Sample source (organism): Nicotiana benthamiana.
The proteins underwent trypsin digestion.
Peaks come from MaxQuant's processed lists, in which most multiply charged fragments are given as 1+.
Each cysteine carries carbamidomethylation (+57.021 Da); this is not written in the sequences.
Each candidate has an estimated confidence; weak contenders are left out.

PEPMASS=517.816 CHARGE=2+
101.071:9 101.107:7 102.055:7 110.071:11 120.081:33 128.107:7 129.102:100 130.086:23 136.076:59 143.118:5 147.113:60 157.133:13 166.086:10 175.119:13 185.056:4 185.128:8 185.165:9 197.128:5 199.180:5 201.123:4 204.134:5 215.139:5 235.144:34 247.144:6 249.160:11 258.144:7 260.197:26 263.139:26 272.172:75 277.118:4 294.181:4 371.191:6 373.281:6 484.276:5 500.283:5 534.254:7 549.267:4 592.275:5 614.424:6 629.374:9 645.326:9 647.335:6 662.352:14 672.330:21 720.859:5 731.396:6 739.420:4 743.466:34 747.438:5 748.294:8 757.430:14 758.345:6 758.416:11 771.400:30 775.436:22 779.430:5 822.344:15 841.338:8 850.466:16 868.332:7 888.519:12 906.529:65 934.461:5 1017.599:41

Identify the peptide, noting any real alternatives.
1. KYEQLLLK | 0.99

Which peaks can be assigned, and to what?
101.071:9 [Imm-Q] 101.107:7 [a1+] 102.055:7 [Imm-E] 110.071:11 [n/a] 120.081:33 [n/a] 128.107:7 [n/a] 129.102:100 [y1-H2O+] 130.086:23 [y1-NH3+] 136.076:59 [Imm-Y] 143.118:5 [n/a] 147.113:60 [y1+] 157.133:13 [n/a] 166.086:10 [n/a] 175.119:13 [n/a] 185.056:4 [n/a] 185.128:8 [n/a] 185.165:9 [n/a] 197.128:5 [n/a] 199.180:5 [n/a] 201.123:4 [n/a] 204.134:5 [n/a] 215.139:5 [n/a] 235.144:34 [n/a] 247.144:6 [n/a] 249.160:11 [n/a] 258.144:7 [n/a] 260.197:26 [y2+] 263.139:26 [n/a] 272.172:75 [n/a] 277.118:4 [n/a] 294.181:4 [n/a] 371.191:6 [EQL internal] 373.281:6 [y3+] 484.276:5 [EQLL internal] 500.283:5 [n/a] 534.254:7 [YEQL internal] 549.267:4 [b4+] 592.275:5 [n/a] 614.424:6 [y5+] 629.374:9 [n/a] 645.326:9 [b5-NH3+] 647.335:6 [n/a] 662.352:14 [b5+] 672.330:21 [n/a] 720.859:5 [n/a] 731.396:6 [n/a] 739.420:4 [n/a] 743.466:34 [y6+] 747.438:5 [a6+] 748.294:8 [n/a] 757.430:14 [b6-H2O+] 758.345:6 [n/a] 758.416:11 [b6-NH3+] 771.400:30 [n/a] 775.436:22 [b6+] 779.430:5 [n/a] 822.344:15 [n/a] 841.338:8 [n/a] 850.466:16 [n/a] 868.332:7 [n/a] 888.519:12 [b7+] 906.529:65 [y7+] 934.461:5 [n/a] 1017.599:41 [n/a]

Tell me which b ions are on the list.
b4, b5, b6 and b7.

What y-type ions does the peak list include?
y1, y2, y3, y5, y6 and y7.